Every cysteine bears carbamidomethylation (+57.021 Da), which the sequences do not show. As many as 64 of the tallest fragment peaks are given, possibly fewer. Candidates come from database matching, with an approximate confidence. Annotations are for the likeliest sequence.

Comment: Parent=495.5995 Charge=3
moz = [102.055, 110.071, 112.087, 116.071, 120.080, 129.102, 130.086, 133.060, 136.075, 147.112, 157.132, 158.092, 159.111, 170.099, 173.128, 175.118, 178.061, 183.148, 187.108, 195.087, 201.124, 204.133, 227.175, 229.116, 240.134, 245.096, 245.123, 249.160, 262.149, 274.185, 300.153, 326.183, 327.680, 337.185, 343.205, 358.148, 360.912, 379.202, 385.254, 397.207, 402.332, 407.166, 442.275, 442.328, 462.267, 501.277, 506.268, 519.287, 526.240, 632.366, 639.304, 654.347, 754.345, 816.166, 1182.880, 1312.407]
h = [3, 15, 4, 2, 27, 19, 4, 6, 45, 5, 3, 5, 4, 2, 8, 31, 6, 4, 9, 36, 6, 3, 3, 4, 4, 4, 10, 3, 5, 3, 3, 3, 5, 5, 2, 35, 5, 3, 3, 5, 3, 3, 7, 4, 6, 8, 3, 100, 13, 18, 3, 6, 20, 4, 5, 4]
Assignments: 175.118 [y1 +R], 262.149 [y2 +S], 462.267 [y4 +SI], 519.287 [y5 +G], 632.366 [y6 +L], 195.087 [b2 +GH], 358.148 [b3 +Y], 526.240 [b5 +PA], 754.345 [b7 +ID], 158.092 [y1-NH3], 245.123 [y2-NH3], 501.277 [y5-H2O], 173.128 [int SI-CO], 201.124 [int SI], 229.116 [int ID], 300.153 [int AID], 397.207 [int PAID], 110.071 [H immonium], 112.087 [R-NH3 immonium], 136.075 [Y immonium]
Sequence: GHYPAIDVLGSISR
Certainty: 0.99
PTMs: none
Chemical formula: C66H105N19O20
Monoisotopic mass: 1483.7783 Da
Share of listed intensity explained: 67%
Cleavages seen: 9 of 13
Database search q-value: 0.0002
Protein: Flagellum-specific ATP synthase (HMPREF9195_02251, A0AA87TFL1)
Observed mass: 1483.777 Da

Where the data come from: Sample details: material: cell pellet. Proteins were proteolysed with trypsin. Acquisition was done on Q Exactive.